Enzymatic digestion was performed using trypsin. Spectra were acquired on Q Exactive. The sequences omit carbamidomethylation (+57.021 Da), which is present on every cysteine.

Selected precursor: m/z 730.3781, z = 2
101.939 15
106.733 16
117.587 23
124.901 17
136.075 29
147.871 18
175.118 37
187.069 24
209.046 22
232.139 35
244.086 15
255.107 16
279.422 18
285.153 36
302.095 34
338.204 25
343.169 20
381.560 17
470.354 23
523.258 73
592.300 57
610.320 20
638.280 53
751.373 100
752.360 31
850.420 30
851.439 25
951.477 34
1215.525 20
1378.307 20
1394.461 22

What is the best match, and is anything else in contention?
(pyro)-QILGNTVLDYQGR, 0.99

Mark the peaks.
751.373  y6
523.258  y4
592.300  b6-H2O
638.280  y5
175.118  y1
285.153  int LGN
232.139  y2
951.477  y8
850.420  y7
136.075  Y immonium
338.204  b3
610.320  b6
343.169  y3-NH3